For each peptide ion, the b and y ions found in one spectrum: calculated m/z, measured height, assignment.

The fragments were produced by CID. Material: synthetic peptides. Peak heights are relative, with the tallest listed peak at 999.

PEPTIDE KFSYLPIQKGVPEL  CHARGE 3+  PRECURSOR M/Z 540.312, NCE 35
358.197[240] <y3>
368.705[40] <b6 2+>
385.724[10] <y7 2+>
425.247[40] <b7 2+>
457.266[20] <y4>
490.792[70] <y9 2+>
514.287[60] <y5>
526.266[40] <b4>
581.835[20] <b10 2+>
631.369[440] <b11 2+>
639.350[90] <b5>
642.382[30] <y6>
679.895[30] <b12 2+>
736.403[30] <b6>
744.417[999] <b13 2+>
745.916[200] <y13 2+>
770.441[40] <y7>
849.487[20] <b7>

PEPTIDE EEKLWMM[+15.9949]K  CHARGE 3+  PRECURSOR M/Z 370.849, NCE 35
213.098[121] <y3 2+>
294.148[212] <y2>
306.138[424] <y4 2+>
343.679[212] <b5 2+>
362.680[91] <y5 2+>
425.189[999] <y3>
426.727[272] <y6 2+>
482.717[363] <b7 2+>
611.268[121] <y4>

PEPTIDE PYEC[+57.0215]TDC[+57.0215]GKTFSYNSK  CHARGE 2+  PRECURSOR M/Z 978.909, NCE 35
348.188[111] <y3>
390.166[148] <b3>
487.751[99] <y8 2+>
511.251[148] <y4>
516.261[12] <y9 2+>
550.197[111] <b4>
596.277[49] <y10 2+>
598.283[284] <y5>
606.737[12] <b10 2+>
651.244[37] <b5>
653.790[25] <y11 2+>
680.271[25] <b11 2+>
704.314[111] <y12 2+>
745.352[284] <y6>
766.271[715] <b6>
784.329[308] <y13 2+>
805.319[210] <b13 2+>
846.399[617] <y7>
848.851[567] <y14 2+>
862.340[74] <b14 2+>
905.856[173] <b15 2+>
926.302[99] <b7>
930.382[296] <y15 2+>
983.323[25] <b8>
1031.516[308] <y9>
1111.418[407] <b9>
1191.546[999] <y10>
1212.466[111] <b10>
1306.573[271] <y11>
1359.534[358] <b11>
1407.621[259] <y12>
1446.566[197] <b12>
1567.652[247] <y13>
1609.630[210] <b13>
1696.694[99] <y14>
1723.673[99] <b14>
1859.757[25] <y15>

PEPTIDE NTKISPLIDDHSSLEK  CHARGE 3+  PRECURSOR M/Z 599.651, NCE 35
216.098[60] <b2>
276.155[30] <y2>
282.155[20] <y5 2+>
321.184[20] <b6 2+>
344.193[50] <b3>
350.685[200] <y6 2+>
377.727[20] <b7 2+>
389.239[30] <y3>
408.198[210] <y7 2+>
434.269[20] <b8 2+>
457.277[140] <b4>
465.712[160] <y8 2+>
476.271[60] <y4>
491.782[50] <b9 2+>
522.254[310] <y9 2+>
544.309[90] <b5>
563.304[290] <y5>
578.796[110] <y10 2+>
617.825[130] <b11 2+>
627.322[500] <y11 2+>
641.362[40] <b6>
661.341[110] <b12 2+>
670.838[719] <y12 2+>
700.362[130] <y6>
704.857[50] <b13 2+>
727.380[999] <y13 2+>
754.446[250] <b7>
761.399[100] <b14 2+>
791.428[799] <y14 2+>
815.389[120] <y7>
825.920[400] <b15 2+>
841.952[50] <y15 2+>
867.530[40] <b8>
930.416[390] <y8>
982.557[140] <b9>
1043.500[100] <y9>
1097.584[80] <b10>
1253.637[30] <y11>

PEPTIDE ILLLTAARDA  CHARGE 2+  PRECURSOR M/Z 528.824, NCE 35
205.082[100] <y2>
227.175[380] <b2>
340.259[450] <b3>
361.183[160] <y3>
415.740[70] <y8 2+>
426.787[110] <b8 2+>
432.220[390] <y4>
453.344[330] <b4>
472.282[10] <y9 2+>
484.300[470] <b9 2+>
503.257[380] <y5>
554.391[140] <b5>
604.305[999] <y6>
625.428[230] <b6>
696.465[90] <b7>
717.389[490] <y7>
830.473[759] <y8>
852.567[320] <b8>
943.557[30] <y9>
967.594[20] <b9>

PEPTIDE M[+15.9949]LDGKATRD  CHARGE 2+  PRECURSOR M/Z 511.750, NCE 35
261.127[257] <b2>
281.139[29] <b5 2+>
290.146[86] <y2>
324.177[200] <y6 2+>
376.154[428] <b3>
381.691[571] <y7 2+>
391.194[228] <y3>
433.175[200] <b4>
438.233[86] <y8 2+>
445.232[999] <b8 2+>
462.231[514] <y4>
561.270[114] <b5>
590.326[114] <y5>
632.307[86] <b6>
647.347[942] <y6>
733.355[57] <b7>
762.374[799] <y7>
875.458[57] <y8>
889.456[57] <b8>

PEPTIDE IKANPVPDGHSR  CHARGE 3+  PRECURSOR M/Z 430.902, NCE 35
228.619[70] <y4 2+>
242.186[30] <b2>
262.663[110] <b5 2+>
312.197[230] <b6 2+>
313.223[90] <b3>
334.659[430] <y6 2+>
456.231[40] <y4>
489.741[20] <y9 2+>
524.319[140] <b5>
525.260[200] <y10 2+>
571.258[20] <y5>
589.307[20] <y11 2+>
623.388[150] <b6>
668.311[999] <y6>
835.467[20] <b8>